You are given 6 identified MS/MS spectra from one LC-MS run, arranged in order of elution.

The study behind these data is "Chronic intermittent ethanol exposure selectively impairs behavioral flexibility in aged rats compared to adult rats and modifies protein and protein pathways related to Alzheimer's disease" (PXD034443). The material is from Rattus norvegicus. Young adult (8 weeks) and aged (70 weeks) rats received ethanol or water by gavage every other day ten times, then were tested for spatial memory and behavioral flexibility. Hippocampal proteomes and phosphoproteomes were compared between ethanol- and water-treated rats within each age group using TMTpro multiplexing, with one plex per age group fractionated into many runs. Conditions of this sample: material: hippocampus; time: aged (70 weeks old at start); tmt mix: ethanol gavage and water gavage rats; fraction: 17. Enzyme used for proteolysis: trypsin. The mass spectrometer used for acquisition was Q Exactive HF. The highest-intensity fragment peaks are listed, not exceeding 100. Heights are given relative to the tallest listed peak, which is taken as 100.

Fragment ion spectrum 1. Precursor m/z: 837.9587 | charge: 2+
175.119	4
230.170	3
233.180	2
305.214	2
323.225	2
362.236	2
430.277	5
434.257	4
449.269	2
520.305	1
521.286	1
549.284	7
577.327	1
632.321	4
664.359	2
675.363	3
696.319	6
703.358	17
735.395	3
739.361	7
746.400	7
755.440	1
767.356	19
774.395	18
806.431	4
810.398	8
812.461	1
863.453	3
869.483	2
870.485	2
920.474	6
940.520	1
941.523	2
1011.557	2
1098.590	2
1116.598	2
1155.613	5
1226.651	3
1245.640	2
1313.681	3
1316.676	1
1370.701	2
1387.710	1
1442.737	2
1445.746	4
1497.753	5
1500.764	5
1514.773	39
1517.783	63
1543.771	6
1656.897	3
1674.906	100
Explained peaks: 175.119 = y1 | 430.277 = y4 | 755.440 = y7 | 812.461 = y8 | 869.483 = y9 | 940.520 = y10 | 1011.557 = y11 | 1098.590 = y12 | 1155.613 = y13 | 1226.651 = y14 | 1313.681 = y15 | 362.236 = b1 | 449.269 = b2 | 520.305 = b3 | 577.327 = b4 | 664.359 = b5 | 735.395 = b6 | 806.431 = b7 | 863.453 = b8 | 920.474 = b9 | 1116.598 = b11 | 1245.640 = b12 | 1316.676 = b13 | 1387.710 = b14 | 1674.906 = parent | 305.214 = intact tag | 870.485 = y9 iso1
ID: [TMTpro]-GSAGSAAGGPVEAAIR (strong)
Mods: a TMTpro tag on the N-terminus
Monoisotopic mass: 1673.9021 Da
Mass error: +0.4 ppm
Source protein: BolA-like protein 1 (Bola1, A0A8I6AAH7)
Taxon: Rattus norvegicus
Residues the ladder does not order: P10-V11

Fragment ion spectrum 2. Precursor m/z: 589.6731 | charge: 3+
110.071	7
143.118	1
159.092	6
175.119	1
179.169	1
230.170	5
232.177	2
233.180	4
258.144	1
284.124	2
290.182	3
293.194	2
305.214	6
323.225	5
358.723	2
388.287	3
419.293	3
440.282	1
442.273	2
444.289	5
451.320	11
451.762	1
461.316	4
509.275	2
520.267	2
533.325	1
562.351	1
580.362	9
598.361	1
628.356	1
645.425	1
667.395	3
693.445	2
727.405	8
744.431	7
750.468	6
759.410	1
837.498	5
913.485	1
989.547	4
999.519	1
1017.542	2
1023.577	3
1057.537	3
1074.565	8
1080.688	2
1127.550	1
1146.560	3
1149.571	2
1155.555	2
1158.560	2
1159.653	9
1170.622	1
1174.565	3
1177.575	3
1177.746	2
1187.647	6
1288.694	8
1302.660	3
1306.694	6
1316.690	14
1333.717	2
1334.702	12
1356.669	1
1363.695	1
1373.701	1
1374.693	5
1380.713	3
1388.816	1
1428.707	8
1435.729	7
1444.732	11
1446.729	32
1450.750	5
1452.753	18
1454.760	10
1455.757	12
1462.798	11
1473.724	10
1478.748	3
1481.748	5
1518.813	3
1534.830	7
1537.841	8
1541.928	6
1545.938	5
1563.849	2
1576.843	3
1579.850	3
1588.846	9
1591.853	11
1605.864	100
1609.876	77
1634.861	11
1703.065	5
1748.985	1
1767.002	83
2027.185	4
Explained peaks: 451.320 = y1 | 580.362 = y2 | 693.445 = y3 | 750.468 = y4 | 837.498 = y5 | 1023.577 = y6 | 1306.694 = y9 | 461.316 = b1 | 744.431 = b4 | 1017.542 = b6 | 509.275 = b6++ | 1074.565 = b7 | 1187.647 = b8 | 1316.690 = b9 | 562.351 = y2-H2O | 1288.694 = y9-H2O | 598.361 = b3-NH3 | 727.405 = b4-NH3 | 913.485 = b5-NH3 | 1057.537 = b7-NH3 | 1170.622 = b8-NH3 | 989.547 = a6 | 1159.653 = a8 | 1767.002 = parent | 159.092 = immonium W | 305.214 = intact tag
ID: [TMTpro]-RPGEWSGLEK[TMTpro] (very strong)
Mods: a TMTpro tag on the N-terminus and a TMTpro tag on K10
Monoisotopic mass: 1765.9972 Da
Mass error: +0.1 ppm
Source protein: ubiquitinyl hydrolase 1 (Usp24, A0A8I6A2B7)
Taxon: Rattus norvegicus
Residues the ladder does not order: P2-E4

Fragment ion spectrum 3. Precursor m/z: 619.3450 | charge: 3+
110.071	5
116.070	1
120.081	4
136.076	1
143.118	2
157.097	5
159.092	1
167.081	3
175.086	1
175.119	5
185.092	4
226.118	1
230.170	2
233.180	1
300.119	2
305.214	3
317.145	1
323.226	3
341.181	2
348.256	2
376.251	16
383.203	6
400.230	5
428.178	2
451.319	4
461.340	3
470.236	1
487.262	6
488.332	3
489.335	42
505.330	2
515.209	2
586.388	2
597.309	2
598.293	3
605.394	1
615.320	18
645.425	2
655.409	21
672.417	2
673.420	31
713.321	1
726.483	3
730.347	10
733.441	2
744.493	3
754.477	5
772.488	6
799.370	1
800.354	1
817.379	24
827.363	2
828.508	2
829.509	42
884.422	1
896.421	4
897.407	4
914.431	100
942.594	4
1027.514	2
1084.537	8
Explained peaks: 175.119 = y1 | 400.230 = y3 | 487.262 = y4 | 615.320 = y5 | 730.347 = y6 | 817.379 = y7 | 914.431 = y8 | 1027.514 = y9 | 1084.537 = y10 | 376.251 = b1 | 489.335 = b2 | 586.388 = b3 | 673.420 = b4 | 772.488 = b5 | 829.509 = b6 | 942.594 = b7 | 383.203 = y3-NH3 | 470.236 = y4-NH3 | 597.309 = y5-H2O | 598.293 = y5-NH3 | 713.321 = y6-NH3 | 799.370 = y7-H2O | 800.354 = y7-NH3 | 896.421 = y8-H2O | 897.407 = y8-NH3 | 655.409 = b4-H2O | 754.477 = b5-H2O | 348.256 = a1 | 461.340 = a2 | 645.425 = a4 | 744.493 = a5 | 157.097 = int. VG | 167.081 = int. PS-H2O | 185.092 = int. PS | 226.118 = int. PQ | 300.119 = int. PSD | 341.181 = int. PSVG | 428.178 = int. PSDQ | 515.209 = int. PSDQS | 305.214 = intact tag
ID: [TMTpro]-ALPSVGLPSDQSPQR (very strong)
Mods: a TMTpro tag on the N-terminus
Monoisotopic mass: 1855.0124 Da
Mass error: +0.4 ppm
Source protein: Anion exchange protein 3 (Slc4a3, P23348)
Taxon: Rattus norvegicus
Residues the ladder does not order: P13-Q14

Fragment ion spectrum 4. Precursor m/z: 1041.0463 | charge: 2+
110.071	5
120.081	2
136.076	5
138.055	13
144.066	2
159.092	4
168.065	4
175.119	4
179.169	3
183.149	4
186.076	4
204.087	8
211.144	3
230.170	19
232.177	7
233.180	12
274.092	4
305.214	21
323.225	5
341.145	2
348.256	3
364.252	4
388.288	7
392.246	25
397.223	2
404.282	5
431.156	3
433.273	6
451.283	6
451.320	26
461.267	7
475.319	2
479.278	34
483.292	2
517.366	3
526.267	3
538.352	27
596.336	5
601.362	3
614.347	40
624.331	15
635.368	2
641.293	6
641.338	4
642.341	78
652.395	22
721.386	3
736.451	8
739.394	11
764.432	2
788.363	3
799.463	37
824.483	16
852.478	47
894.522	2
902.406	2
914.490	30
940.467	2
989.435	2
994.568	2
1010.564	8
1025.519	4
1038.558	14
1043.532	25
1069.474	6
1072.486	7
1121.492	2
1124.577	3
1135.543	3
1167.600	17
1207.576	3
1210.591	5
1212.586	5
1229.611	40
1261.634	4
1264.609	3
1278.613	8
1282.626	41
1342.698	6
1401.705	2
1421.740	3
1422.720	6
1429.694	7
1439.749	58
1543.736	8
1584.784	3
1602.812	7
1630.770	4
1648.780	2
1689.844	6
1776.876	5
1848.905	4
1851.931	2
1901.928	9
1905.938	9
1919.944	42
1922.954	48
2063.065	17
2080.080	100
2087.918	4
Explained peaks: 451.320 = y1 | 538.352 = y2 | 652.395 = y3 | 799.463 = y4 | 914.490 = y5 | 1043.532 = y6 | 1229.611 = y7 | 1342.698 = y8 | 1439.749 = y9 | 1602.812 = y10 | 1689.844 = y11 | 392.246 = b1 | 479.278 = b2 | 642.341 = b3 | 739.394 = b4 | 852.478 = b5 | 1038.558 = b6 | 1167.600 = b7 | 1282.626 = b8 | 1429.694 = b9 | 1543.736 = b10 | 1630.770 = b11 | 635.368 = y3-NH3 | 1025.519 = y6-H2O | 1212.586 = y7-NH3 | 1421.740 = y9-H2O | 1422.720 = y9-NH3 | 461.267 = b2-H2O | 624.331 = b3-H2O | 721.386 = b4-H2O | 1264.609 = b8-H2O | 364.252 = a1 | 451.283 = a2 | 614.347 = a3 | 824.483 = a5 | 1010.564 = a6 | 1401.705 = a9 | 183.149 = int. PI-CO | 211.144 = int. PI | 397.223 = int. PIW | 431.156 = int. WED | 526.267 = int. PIWE | 641.293 = int. PIWED | 788.363 = int. PIWEDF | 120.081 = immonium F | 136.076 = immonium Y | 159.092 = immonium W | 305.214 = intact tag
ID: [TMTpro]-SSYPIWEDFNSK[TMTpro] (very strong)
Mods: a TMTpro tag on the N-terminus and a TMTpro tag on K12
Monoisotopic mass: 2080.0763 Da
Mass error: +0.9 ppm
Source protein: MTSS I-BAR domain containing 2 (Mtss2, D4A3S6)
Taxon: Rattus norvegicus
Residues the ladder does not order: none

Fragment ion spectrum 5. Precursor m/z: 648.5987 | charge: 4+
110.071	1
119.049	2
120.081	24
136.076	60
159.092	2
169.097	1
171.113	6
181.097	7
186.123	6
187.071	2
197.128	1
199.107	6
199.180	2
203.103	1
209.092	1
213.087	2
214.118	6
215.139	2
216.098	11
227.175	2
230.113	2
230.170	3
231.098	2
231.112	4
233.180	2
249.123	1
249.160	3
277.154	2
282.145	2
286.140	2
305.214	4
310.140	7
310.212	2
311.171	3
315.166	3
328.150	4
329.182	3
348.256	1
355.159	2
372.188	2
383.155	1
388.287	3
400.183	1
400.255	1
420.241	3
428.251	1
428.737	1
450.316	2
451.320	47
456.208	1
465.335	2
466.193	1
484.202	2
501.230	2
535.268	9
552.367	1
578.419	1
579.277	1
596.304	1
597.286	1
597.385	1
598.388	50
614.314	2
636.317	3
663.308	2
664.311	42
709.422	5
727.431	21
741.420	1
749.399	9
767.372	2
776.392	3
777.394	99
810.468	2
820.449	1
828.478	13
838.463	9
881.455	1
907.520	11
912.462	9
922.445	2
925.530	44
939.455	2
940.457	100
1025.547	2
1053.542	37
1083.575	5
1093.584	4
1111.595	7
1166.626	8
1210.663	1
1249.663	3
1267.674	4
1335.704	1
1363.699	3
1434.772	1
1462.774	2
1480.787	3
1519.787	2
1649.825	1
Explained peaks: 451.320 = y1 | 598.388 = y2 | 727.431 = y3 | 828.478 = y4 | 925.530 = y5 | 1111.595 = y7 | 1210.663 = y8 | 420.241 = b1 | 535.268 = b2 | 664.311 = b3 | 777.394 = b4 | 940.457 = b5 | 1053.542 = b6 | 1166.626 = b7 | 1267.674 = b8 | 1480.787 = b10 | 709.422 = y3-H2O | 810.468 = y4-H2O | 907.520 = y5-H2O | 1093.584 = y7-H2O | 922.445 = b5-H2O | 1249.663 = b8-H2O | 1363.699 = b9-H2O | 1462.774 = b10-H2O | 1519.787 = b11-H2O | 1649.825 = b12-NH3 | 636.317 = a3 | 749.399 = a4 | 912.462 = a5 | 1025.547 = a6 | 171.113 = int. PT-CO | 181.097 = int. PT-H2O | 186.123 = int. NV-CO | 187.071 = int. GE | 197.128 = int. LT-H2O | 199.107 = int. PT | 199.180 = int. IL-CO | 203.103 = int. TE-CO | 213.087 = int. TE-H2O | 214.118 = int. NV | 215.139 = int. LT | 216.098 = int. TN | 227.175 = int. IL | 231.098 = int. TE | 249.160 = int. LY-CO | 277.154 = int. LY | 286.140 = int. VGE | 310.140 = int. EPT-H2O | 311.171 = int. LTN-H2O | 315.166 = int. TNV | 328.150 = int. EPT | 329.182 = int. LTN | 372.188 = int. TNVG | 400.183 = int. NVGE | 428.251 = int. LTNV | 120.081 = immonium F | 136.076 = immonium Y | 305.214 = intact tag
ID: [TMTpro]-DDELYILTNVGEPTEFK[TMTpro] (very strong)
Mods: a TMTpro tag on the N-terminus and a TMTpro tag on K17
Monoisotopic mass: 2590.3663 Da
Mass error: -0.3 ppm
Source protein: Prolyl endopeptidase-like (Prepl, Q5HZA6)
Taxon: Rattus norvegicus
Residues the ladder does not order: G11-E12

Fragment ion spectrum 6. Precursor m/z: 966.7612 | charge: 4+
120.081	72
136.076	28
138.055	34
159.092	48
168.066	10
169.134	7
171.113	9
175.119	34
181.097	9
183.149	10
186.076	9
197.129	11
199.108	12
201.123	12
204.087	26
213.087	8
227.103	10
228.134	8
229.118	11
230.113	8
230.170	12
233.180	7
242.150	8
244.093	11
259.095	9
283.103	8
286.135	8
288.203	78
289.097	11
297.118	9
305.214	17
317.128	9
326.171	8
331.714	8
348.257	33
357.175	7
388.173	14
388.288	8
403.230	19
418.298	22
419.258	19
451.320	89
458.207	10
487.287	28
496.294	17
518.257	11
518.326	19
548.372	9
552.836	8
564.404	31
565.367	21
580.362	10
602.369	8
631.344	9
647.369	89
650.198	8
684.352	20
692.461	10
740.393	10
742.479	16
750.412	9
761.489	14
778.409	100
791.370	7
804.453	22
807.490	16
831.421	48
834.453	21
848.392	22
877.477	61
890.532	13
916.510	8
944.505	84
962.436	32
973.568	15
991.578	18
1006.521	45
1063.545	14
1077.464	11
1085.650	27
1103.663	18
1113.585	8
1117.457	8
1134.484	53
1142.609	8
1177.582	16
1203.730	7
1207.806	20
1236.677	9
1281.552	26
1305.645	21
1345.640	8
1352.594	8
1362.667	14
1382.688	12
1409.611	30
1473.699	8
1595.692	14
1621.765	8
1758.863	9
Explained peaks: 451.320 = y1 | 564.404 = y2 | 692.461 = y3 | 807.490 = y4 | 1236.677 = y8 | 684.352 = b3 | 831.421 = b4 | 944.505 = b5 | 1142.609 = b7 | 1758.863 = b13 | 916.510 = a5 | 357.175 = int. IDQ | 458.207 = int. PTMQ | 120.081 = immonium F | 136.076 = immonium Y | 305.214 = intact tag
ID: [TMTpro]-YSEFLPTMQSAQALVTQVDTLSNDIDQLK[TMTpro] (strong)
Mods: a TMTpro tag on the N-terminus and a TMTpro tag on K29
Monoisotopic mass: 3863.0160 Da
Mass error: -0.1 ppm
Source protein: Centromere/kinetochore protein zw10 homolog (Zw10, Q4V8C2)
Taxon: Rattus norvegicus
Residues the ladder does not order: Y1-E3, P6-T7, M8-A13, L14-L21, S22-I25